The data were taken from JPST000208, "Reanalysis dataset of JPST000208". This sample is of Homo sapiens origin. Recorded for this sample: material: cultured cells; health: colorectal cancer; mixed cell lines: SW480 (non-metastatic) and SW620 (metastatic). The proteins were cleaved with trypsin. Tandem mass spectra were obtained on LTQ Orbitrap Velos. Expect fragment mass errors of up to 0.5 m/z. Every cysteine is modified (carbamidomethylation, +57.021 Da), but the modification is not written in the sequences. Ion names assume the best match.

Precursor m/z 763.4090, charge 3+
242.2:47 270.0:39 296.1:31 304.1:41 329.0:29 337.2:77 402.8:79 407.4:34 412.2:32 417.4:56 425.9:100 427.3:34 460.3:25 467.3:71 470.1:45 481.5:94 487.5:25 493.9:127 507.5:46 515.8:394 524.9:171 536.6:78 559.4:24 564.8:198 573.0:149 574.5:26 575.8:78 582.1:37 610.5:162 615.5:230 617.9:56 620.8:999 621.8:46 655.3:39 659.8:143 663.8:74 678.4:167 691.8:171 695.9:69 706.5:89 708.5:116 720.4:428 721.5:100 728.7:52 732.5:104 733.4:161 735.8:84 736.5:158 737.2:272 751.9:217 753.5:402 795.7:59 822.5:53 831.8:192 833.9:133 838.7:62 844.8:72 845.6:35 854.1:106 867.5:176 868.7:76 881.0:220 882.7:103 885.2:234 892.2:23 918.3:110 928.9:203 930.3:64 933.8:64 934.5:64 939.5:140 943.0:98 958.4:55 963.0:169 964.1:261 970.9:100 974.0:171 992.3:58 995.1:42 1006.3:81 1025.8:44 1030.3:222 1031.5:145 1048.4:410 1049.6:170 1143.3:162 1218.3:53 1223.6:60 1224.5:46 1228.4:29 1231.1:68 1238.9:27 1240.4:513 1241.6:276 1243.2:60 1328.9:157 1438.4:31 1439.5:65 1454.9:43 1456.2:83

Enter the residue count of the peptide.
19 residues long.

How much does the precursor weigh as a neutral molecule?
A neutral mass of 2287.205 Da follows from (m/z − 1.00728) × 3.

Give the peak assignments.
ion	m/z
y9	1143.3
y10 +P	1240.4
y10^2	620.8
b2 +RI	270.0
b5^2 +HEA	304.1
b6 +I	720.4
b8^2 +IQ	481.5
b9 +S	1048.4
b9^2	524.9
b12^2 +PPI	678.4
b13^2 +D	735.8
b9-18^2	515.8
b16-18^2	939.5
a2	242.2
b6 isotope	721.5
b9 isotope	1049.6
y10 isotope	1241.6

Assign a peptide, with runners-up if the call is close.
RIHEAIIQSPPIDYFDVFK - 99%

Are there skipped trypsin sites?
1: after R1.